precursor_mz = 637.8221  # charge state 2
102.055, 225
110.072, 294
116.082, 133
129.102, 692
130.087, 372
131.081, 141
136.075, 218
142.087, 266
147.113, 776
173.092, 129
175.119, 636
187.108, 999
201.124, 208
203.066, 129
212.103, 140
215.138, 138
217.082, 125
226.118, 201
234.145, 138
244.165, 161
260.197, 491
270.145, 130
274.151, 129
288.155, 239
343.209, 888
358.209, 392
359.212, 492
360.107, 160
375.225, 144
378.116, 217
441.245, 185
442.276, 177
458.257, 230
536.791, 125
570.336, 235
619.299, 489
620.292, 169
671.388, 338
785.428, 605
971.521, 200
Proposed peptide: DSTK[Carboxymethyl]NTQVPAR [0.75]
Neutral mass: 1273.630 Da
Assigned peaks: [(175.119, "y1 +R"), (343.209, "y3 +PA"), (442.276, "y4 +V"), (570.336, "y5 +Q"), (671.388, "y6 +T"), (785.428, "y7 +N"), (971.521, "y8 +K[Carboxymethyl]"), (536.791, "y9 2+ +T"), (203.066, "b2 +DS")]

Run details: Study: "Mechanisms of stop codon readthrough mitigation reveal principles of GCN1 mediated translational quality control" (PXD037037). The study covers Caenorhabditis elegans and Homo sapiens. Proteins were proteolysed with trypsin. Spectra were recorded on Q Exactive HF using HCD fragmentation.